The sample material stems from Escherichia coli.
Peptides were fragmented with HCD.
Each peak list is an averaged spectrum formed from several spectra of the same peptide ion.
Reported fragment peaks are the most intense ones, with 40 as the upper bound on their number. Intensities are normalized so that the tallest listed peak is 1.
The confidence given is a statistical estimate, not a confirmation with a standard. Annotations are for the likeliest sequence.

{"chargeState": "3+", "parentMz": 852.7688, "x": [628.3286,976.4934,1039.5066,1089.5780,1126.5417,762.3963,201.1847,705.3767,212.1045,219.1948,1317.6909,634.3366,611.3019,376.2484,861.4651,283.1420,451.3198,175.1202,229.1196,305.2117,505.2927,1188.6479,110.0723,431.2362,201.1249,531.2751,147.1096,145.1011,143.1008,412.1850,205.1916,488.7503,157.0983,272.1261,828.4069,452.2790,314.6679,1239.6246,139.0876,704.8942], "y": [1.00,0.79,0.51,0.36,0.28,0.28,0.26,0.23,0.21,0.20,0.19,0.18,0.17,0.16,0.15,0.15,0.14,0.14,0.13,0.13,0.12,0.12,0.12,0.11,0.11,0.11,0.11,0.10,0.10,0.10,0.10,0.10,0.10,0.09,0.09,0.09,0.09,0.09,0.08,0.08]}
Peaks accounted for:
int GV: 157.0983
y1+: 175.1202
int IS: 201.1249
int PN: 212.1045
int DL: 229.1196
int GVD: 272.1261
int PNA: 283.1420
intact tag: 305.2117
y5++: 314.6679
b1+: 376.2484
int PNAE: 412.1850
b2+: 505.2927
y4+: 531.2751
y5-NH3+: 611.3019
y5+: 628.3286
b3+: 634.3366
b4+: 705.3767
b5+: 762.3963
y7+: 828.4069
b6+: 861.4651
b7+: 976.4934
y9+: 1039.5066
b8+: 1089.5780
y10+: 1126.5417
b9+: 1188.6479
y11+: 1239.6246
b10+: 1317.6909
Possible sequences:
1. [iTRAQ8plex]-AEEAGVDLVEISPNAEPPVC[Carbamidomethyl]R, 99%
PTMs: an iTRAQ 8-plex tag on the N-terminus and carbamidomethylation on C20
Formula: C102[13C]7H178N29[15N]O38S
Calculated mass: 2555.2844 Da
Bonds covered: 16 of 20
Protein's organism: Escherichia coli
Order not fixed by the main ion series: P13-N14, A15-E16, P18-C20